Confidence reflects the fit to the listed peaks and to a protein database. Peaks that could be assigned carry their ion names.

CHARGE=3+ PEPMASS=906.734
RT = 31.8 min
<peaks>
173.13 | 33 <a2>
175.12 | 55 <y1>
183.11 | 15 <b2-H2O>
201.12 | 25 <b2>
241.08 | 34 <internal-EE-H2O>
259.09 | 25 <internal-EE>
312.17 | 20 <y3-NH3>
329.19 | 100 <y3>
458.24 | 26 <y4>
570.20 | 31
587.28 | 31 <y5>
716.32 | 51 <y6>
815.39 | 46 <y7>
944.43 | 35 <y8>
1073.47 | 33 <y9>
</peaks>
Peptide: VTEGTIREEQEEDEEEVEEEPGR
Assignment confidence: very likely, 90%
Modifications: none | Calculated mass: 2717.1788 Da | Bond coverage: 9 of 22 | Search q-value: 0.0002 | Residues whose order the peaks leave open: V1-T2, E3-E14, P21-G22

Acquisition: The specimen is from Equus caballus. Sample conditions: material: synovial fluid; health: healthy; collection: post mortem, abattoir; extract: ProteoMiner low-abundance protein enrichment, on-bead tryptic digest. Digestion: trypsin. Acquisition was done on Q Exactive.